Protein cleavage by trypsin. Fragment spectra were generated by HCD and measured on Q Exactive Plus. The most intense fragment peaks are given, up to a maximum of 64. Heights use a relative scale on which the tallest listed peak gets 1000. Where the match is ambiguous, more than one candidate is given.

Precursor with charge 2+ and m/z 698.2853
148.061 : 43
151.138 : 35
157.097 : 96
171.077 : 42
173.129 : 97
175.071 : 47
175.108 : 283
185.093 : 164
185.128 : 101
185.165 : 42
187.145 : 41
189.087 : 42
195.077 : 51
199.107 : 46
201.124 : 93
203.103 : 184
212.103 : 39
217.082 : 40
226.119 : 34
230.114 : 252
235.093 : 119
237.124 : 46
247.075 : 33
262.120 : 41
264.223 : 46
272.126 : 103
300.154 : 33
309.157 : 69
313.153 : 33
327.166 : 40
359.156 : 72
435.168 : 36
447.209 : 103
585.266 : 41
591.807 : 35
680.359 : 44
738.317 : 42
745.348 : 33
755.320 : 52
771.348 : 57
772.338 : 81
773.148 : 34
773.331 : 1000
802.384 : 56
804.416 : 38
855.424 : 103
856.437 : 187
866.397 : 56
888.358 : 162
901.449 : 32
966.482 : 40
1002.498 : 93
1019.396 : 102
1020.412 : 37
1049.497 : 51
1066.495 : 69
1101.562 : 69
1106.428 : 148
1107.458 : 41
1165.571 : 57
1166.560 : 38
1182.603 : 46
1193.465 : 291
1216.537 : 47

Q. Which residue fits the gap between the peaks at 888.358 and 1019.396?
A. A difference of 131.038 is observed; it matches methionine (M), residue mass 131.040.

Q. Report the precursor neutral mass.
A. With 1.00728 as the proton mass, (m/z − 1.00728) × 2 = 1394.556 Da.

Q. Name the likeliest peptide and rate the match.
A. TTSSMDPNDMMR[+10.0083]
ID confidence: secure, 99%

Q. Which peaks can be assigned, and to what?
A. 171.077 is internal-TS-H2O | 175.071 is internal-SS | 175.108 is a2 | 185.093 is b2-H2O | 185.128 is y1 | 189.087 is internal-TS | 203.103 is b2 | 212.103 is internal-PN | 247.075 is internal-MD | 272.126 is b3-H2O | 359.156 is b4-H2O | 447.209 is y3 | 755.320 is y6-H2O | 773.331 is y6 | 888.358 is y7 | 1019.396 is y8 | 1106.428 is y9 | 1193.465 is y10

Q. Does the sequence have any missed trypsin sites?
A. No site was missed.

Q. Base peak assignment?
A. m/z 773.331 = y6; the last 6 residues (PNDMMR), charge 1+.

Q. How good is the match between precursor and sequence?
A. By calculation the m/z is 698.2825, which means an error of +4.1 ppm.